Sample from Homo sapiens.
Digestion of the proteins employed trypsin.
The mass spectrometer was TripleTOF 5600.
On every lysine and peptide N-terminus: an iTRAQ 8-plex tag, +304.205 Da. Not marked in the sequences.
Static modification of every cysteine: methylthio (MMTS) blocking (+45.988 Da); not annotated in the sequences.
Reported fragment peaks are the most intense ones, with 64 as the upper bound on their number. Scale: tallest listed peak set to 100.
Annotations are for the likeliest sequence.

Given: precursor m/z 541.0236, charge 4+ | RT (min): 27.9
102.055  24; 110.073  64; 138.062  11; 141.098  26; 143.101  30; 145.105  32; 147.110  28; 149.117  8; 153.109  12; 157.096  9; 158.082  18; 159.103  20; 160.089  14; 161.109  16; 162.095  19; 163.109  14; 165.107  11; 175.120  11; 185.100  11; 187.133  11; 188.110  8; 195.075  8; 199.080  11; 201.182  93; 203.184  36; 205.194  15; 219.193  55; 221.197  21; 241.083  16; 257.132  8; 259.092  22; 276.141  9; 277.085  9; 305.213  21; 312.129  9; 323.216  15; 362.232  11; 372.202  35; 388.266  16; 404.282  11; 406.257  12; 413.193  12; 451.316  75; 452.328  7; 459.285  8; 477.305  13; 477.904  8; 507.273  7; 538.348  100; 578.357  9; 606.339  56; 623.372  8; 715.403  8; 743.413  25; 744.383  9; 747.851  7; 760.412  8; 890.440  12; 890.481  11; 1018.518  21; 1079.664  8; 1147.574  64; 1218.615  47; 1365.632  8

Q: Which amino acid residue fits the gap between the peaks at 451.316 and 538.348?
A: Gap 87.032: serine (S), residue mass 87.032.

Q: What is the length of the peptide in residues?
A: 13 residues.

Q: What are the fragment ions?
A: y1 +K (451.316); y2 +S (538.348); b1 +T (406.257); b2 +A (477.305); b3 +E (606.339); b4 +H (743.413); b4²⁺ (372.202); b5 +F (890.481); b6 +Q (1018.518); b7 +E (1147.574); b8 +A (1218.615); b9 +M[+15.9949] (1365.632); b10²⁺ +E (747.851); b2-H2O (459.285); a4 (715.403); int. EE-H2O (241.083); int. EE (259.092); int. M[+15.9949]E (277.085); int. HFQ (413.193); immonium E (102.055); immonium H (110.073); cleaved tag (305.213)

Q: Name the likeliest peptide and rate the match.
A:
#1 TAEHFQEAM[+15.9949]EESK - confident